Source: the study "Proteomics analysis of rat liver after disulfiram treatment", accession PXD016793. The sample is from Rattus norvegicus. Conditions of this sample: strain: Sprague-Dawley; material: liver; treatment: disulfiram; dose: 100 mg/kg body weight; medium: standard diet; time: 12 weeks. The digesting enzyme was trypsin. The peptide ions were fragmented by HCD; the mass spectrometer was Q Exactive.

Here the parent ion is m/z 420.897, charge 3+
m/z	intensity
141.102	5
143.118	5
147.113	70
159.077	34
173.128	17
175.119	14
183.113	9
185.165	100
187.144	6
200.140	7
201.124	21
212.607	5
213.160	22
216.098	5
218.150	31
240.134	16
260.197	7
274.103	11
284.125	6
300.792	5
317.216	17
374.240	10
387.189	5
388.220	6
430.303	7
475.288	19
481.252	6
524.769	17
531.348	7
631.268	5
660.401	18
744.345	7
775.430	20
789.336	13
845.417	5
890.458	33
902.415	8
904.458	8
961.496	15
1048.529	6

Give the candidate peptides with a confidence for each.
VEKEDETLVAK (confidence 90%)

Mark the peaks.
147.113: y1 | 218.150: y2 | 317.216: y3 | 430.303: y4 | 531.348: y5 | 660.401: y6 | 775.430: y7 | 388.220: y7^2+ | 904.458: y8 | 200.140: y2-18 | 201.124: a2 | 387.189: internal-EKE

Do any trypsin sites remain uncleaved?
It contains 1, located after K3.

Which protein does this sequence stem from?
Selenoprotein O (Selenoo, B2GVA1), residues 434 to 444 (shared; other genes: 1).